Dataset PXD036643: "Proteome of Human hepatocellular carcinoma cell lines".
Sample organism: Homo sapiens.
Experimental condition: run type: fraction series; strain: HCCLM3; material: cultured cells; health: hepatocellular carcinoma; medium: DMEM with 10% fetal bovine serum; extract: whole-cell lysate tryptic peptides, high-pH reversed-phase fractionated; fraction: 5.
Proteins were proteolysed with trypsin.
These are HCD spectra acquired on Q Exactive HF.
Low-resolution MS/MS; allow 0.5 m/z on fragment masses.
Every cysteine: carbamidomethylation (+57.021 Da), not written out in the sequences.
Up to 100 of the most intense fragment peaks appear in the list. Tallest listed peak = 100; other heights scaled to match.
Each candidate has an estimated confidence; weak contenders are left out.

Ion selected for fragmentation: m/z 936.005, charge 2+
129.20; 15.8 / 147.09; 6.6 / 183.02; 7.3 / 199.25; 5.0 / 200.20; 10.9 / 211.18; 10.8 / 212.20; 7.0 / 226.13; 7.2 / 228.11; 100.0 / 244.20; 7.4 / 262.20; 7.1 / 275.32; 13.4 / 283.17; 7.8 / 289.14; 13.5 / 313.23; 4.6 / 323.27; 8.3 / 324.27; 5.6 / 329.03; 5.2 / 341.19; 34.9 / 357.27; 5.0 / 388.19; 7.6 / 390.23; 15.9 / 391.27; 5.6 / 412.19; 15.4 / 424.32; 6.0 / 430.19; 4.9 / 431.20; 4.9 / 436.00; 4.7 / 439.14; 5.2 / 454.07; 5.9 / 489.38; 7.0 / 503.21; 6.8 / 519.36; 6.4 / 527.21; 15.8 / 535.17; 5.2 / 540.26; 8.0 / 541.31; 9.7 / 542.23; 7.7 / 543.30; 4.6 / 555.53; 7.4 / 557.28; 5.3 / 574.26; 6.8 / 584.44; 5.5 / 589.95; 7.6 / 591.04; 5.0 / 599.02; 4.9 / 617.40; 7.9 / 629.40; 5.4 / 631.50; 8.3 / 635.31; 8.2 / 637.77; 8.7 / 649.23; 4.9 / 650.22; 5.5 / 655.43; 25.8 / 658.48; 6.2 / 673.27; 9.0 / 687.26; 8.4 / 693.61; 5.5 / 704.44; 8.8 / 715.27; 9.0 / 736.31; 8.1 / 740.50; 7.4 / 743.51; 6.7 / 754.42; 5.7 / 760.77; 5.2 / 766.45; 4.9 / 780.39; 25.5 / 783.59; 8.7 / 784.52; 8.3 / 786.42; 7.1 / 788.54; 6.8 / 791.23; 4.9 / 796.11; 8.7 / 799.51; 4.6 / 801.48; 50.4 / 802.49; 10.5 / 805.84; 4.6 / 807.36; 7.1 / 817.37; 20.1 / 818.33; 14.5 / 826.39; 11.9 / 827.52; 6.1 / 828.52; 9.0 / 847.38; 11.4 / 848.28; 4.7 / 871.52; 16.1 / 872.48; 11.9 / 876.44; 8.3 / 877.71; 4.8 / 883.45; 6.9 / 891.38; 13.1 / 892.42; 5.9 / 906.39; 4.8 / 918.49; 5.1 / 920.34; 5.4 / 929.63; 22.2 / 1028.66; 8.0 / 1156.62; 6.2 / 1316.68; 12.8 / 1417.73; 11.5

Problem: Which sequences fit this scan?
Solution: LNLLTCQVKPNAEDKK
ID confidence: near certain
Close rivals: none found

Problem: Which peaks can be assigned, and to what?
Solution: 129.20 y1-H2O, 147.09 y1, 200.20 a2, 211.18 b2-NH3, 228.11 b2, 275.32 y2, 313.23 a3, 323.27 b3-H2O, 341.19 b3, 390.23 y3, 391.27 y3 13C, 519.36 y4, 687.26 y6-NH3 or a6, 704.44 y6, 715.27 b6, 801.48 y7, 802.49 y7 13C, 826.39 b7-NH3, 827.52 b7-NH3 13C, 929.63 y8, 1028.66 y9, 1156.62 y10, 1316.68 y11, 1417.73 y12

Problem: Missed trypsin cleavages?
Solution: The enzyme failed to cut after K15, giving a count of 1.

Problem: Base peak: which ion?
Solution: At m/z 228.11: b2, corresponding to the first 2 residues (LN), charge 1+.